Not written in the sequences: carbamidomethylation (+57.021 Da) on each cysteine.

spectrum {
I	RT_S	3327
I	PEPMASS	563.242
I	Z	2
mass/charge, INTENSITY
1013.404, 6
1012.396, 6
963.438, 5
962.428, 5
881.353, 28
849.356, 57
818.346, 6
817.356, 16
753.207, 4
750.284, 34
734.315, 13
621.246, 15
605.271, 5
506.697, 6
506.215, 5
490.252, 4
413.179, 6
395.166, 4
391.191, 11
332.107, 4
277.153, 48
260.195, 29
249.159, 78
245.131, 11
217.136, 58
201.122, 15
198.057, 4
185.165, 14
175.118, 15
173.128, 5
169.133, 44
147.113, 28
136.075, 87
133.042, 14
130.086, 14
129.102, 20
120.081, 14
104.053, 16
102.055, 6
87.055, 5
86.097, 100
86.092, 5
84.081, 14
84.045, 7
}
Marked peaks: 147.113 = y(1); 260.195 = y(2); 490.252 = y(4); 605.271 = y(5); 734.315 = y(6); 881.353 = y(7); 1012.396 = y(8); 506.697 = y(8)²⁺; 245.131 = b(2); 129.102 = y(1)-H2O; 130.086 = y(1)-NH3; 817.356 = y(7)-CH4SO; 217.136 = a(2); 84.045 = immonium E-H2O; 84.081 = immonium K-NH3; 86.097 = immonium L/I; 102.055 = immonium E; 104.053 = immonium M; 1013.404 = y(8)+i
Top hit: IMM[Oxidation]EDDDIK, almost certain
Chemical formula: C45H76N10O19S2
Backbone bonds with an ion: 7 of 8
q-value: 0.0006
Observed mass: 1124.469 Da
Residues whose order the peaks leave open: none

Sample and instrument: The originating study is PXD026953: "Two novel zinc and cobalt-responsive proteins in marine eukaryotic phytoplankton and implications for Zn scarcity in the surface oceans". The sample: organism: Thalassiosira pseudonana; strain: CCMP1335; material: whole cells; treatment: zinc added (no cobalt); time: log phase; medium: EDTA-buffered trace metal seawater medium. The proteins underwent trypsin digestion. Spectra from Q Exactive.